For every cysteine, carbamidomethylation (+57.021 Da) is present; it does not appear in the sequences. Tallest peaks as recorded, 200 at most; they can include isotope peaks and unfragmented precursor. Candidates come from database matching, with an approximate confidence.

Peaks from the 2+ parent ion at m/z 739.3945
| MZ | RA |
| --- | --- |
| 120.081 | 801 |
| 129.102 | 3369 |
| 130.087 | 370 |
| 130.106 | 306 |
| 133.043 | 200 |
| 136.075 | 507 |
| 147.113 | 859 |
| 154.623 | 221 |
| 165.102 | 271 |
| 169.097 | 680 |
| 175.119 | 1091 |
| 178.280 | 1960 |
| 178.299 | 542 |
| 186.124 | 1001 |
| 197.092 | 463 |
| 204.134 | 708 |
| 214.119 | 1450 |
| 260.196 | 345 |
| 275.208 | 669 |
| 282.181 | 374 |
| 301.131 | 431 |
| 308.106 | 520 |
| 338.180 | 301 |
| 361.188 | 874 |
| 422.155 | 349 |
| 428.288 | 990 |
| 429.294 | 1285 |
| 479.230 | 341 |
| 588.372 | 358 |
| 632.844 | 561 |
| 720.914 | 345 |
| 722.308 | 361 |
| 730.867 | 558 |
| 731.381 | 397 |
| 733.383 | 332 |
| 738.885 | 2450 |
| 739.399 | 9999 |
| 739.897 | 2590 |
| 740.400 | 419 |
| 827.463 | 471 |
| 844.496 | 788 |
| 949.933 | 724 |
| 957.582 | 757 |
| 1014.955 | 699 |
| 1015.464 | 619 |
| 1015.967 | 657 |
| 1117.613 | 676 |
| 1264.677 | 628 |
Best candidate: VNFCIQQEALKK (0.99)
Mods: only the fixed ones
Monoisotopic mass: 1476.7759 Da
Precursor mass error: -1.0 ppm
Bonds covered: 7 of 11
Source protein: Synaptonemal complex protein 2 (Sycp2, Q9CUU3)
Protein positions: 164-175
Protein's organism: Mus musculus
Neutral mass: 1476.774 Da
Identified fragments: [(147.11, "y1"), (275.21, "y2"), (588.37, "y5"), (844.50, "y7"), (957.58, "y8"), (1117.61, "y9"), (1264.68, "y10"), (632.84, "y10++"), (214.12, "b2"), (361.19, "b3"), (129.10, "y1-H2O"), (130.09, "y1-NH3"), (827.46, "y7-NH3"), (197.09, "b2-NH3"), (186.12, "a2"), (739.40, "p++"), (120.08, "immonium F"), (133.04, "immonium C(cam)"), (130.11, "y1-H2O 13C"), (739.90, "p++ 13C"), (740.40, "p++ 13C2")]

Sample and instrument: The sample is from Mus musculus. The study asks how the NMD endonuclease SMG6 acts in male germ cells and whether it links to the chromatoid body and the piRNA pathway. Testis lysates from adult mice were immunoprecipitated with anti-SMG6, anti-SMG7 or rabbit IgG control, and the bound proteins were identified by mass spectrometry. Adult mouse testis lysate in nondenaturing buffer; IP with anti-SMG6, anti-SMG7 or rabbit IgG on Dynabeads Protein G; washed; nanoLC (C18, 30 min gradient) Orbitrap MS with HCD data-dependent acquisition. Conditions of this sample: material: chromatoid body from testis; genotype: control (Smg6 floxed, Ngn3-Cre negative); extract: DDX4 immunoprecipitation (chromatoid body isolation). The protease here was trypsin. The peptide ions were fragmented by HCD; the mass spectrometer was LTQ Orbitrap Elite.